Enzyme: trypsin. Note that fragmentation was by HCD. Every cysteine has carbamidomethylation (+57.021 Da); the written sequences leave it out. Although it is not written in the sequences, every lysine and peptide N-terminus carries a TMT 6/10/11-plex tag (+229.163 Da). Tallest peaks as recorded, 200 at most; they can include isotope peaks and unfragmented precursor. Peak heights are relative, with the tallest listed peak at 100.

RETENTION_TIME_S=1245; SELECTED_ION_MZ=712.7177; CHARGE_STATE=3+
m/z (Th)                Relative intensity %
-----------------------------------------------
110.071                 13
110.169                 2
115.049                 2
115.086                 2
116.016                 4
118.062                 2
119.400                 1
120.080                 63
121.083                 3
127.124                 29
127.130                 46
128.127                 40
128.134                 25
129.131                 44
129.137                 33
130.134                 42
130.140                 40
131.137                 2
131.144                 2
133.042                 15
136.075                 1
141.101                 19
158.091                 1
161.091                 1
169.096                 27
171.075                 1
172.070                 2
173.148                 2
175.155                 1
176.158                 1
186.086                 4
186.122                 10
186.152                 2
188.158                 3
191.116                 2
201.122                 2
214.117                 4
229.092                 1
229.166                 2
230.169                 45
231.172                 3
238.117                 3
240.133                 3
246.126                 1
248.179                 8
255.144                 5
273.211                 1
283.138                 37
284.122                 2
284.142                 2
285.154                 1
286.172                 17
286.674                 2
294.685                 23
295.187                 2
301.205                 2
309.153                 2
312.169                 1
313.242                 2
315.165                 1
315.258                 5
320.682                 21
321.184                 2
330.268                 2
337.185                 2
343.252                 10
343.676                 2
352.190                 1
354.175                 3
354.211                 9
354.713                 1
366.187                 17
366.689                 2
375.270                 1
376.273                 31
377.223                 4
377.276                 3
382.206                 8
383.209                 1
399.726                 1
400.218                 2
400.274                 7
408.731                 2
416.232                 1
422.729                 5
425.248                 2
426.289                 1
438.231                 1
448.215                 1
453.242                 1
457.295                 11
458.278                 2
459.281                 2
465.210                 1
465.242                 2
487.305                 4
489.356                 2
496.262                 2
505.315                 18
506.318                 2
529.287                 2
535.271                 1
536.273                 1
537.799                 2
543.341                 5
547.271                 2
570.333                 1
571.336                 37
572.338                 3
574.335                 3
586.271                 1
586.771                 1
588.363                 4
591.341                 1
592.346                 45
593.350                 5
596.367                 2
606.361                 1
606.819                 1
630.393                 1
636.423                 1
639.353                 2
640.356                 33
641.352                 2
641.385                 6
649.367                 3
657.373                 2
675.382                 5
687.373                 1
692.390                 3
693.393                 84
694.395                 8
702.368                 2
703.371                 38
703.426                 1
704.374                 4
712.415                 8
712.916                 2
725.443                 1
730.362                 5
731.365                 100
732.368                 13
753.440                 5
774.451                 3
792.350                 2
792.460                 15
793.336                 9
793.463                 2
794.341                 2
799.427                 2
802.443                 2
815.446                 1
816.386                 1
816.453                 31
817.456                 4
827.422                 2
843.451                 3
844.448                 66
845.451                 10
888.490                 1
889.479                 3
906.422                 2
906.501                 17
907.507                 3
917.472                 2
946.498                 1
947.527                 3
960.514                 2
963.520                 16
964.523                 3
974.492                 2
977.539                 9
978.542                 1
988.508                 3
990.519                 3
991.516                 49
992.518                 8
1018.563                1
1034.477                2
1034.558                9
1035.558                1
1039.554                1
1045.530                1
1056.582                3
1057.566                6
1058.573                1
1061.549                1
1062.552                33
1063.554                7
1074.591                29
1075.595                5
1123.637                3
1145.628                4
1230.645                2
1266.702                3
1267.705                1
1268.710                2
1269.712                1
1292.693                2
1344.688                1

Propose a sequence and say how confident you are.
LGGNCIFAPANVTSEK (secure)

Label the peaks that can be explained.
115.049 int GG, 120.080 immonium F, 121.083 immonium F isotope, 127.124 reporter ion, 127.130 reporter ion, 128.127 reporter ion, 128.134 reporter ion, 129.131 reporter ion, 129.137 reporter ion, 130.134 reporter ion, 130.140 reporter ion, 131.137 reporter ion, 131.144 reporter ion, 133.042 immonium C(cam), 141.101 int AP-CO, 158.091 int AN-CO, 169.096 int AP, 172.070 int GN, 186.086 int AN, 186.122 int NV-CO, 201.122 int VT, 214.117 int NV, 229.092 int GGN, 230.169 cleaved tag, 231.172 cleaved tag isotope, 240.133 int APA, 283.138 int PAN, 284.142 int PAN isotope, 285.154 int ANV, 315.165 int NVT, 315.258 a1+, 343.252 b1+, 354.175 int APAN, 376.273 y1+, 377.276 y1+ isotope, 382.206 int PANV, 383.209 int PANV isotope, 400.274 b2+, 457.295 b3+, 487.305 y2-H2O+, 505.315 y2+, 506.318 y2+ isotope, 529.287 y8-NH3++, 537.799 y8++, 543.341 a4+, 571.336 b4+, 572.338 b4+ isotope, 574.335 y3-H2O+, 592.346 y3+, 593.350 y3+ isotope, 675.382 y4-H2O+, 693.393 y4+, 694.395 y4+ isotope, 703.371 a5+, 704.374 a5+ isotope, 731.365 b5+, 732.368 b5+ isotope, 774.451 y5-H2O+, 792.460 y5+, 793.463 y5+ isotope, 816.453 a6+, 817.456 a6+ isotope, 827.422 b6-NH3+, 844.448 b6+, 845.451 b6+ isotope, 888.490 y6-H2O+, 889.479 y6-NH3+, 906.501 y6+, 907.507 y6+ isotope, 960.514 y7-NH3+, 963.520 a7+, 964.523 a7+ isotope, 974.492 b7-NH3+, 977.539 y7+, 978.542 y7+ isotope, 991.516 b7+, 992.518 b7+ isotope, 1034.558 a8+, 1035.558 a8+ isotope, 1045.530 b8-NH3+, 1056.582 y8-H2O+, 1057.566 y8-NH3+, 1058.573 y8-NH3+ isotope, 1062.552 b8+, 1063.554 b8+ isotope, 1074.591 y8+, 1075.595 y8+ isotope, 1145.628 y9+, 1230.645 b10+, 1292.693 y10+, 1344.688 b11+

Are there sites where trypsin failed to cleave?
None.

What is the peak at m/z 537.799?
Identity of m/z 537.799: y8++ - the last 8 residues (PANVTSEK), charge 2+.